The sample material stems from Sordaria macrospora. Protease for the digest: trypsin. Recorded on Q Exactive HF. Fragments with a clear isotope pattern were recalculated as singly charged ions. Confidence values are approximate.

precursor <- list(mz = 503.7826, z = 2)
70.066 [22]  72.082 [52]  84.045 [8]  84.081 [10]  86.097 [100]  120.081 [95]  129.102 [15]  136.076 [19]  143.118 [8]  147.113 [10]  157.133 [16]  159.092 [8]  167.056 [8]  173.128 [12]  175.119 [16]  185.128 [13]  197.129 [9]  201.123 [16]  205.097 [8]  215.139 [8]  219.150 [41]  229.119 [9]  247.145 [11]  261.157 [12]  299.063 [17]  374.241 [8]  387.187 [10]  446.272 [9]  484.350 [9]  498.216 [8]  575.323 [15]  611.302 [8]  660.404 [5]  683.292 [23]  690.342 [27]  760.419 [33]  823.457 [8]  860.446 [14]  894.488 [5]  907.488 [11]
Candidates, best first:
  VFGSLELNK	high
Cleavages seen: 5 of 8
Protein match: Endoplasmic reticulum-Golgi intermediate compartment protein (SMACR_05593, A0A8S8ZJM1)
Residues: 192-200
Neutral mass: 1005.551 Da
Residues whose order the peaks leave open: G3-E6
What each peak is:
| m/z | ion |
|---|---|
| 86.097 | L/I immonium |
| 120.081 | F immonium |
| 72.082 | V immonium |
| 219.150 | a_2 |
| 760.419 | y_7 |
| 201.123 | int(SL) |
| 129.102 | y_1-H2O |
| 860.446 | b_8 |
| 261.157 | y_2 |
| 173.128 | int(SL-CO) |
| 247.145 | b_2 |
| 907.488 | y_8 |
| 387.187 | int(GSLE) |
| 84.081 | K-NH3 immonium |
| 147.113 | y_1 |
| 205.097 | int(FG) |
| 374.241 | y_3 |
| 84.045 | E-H2O immonium |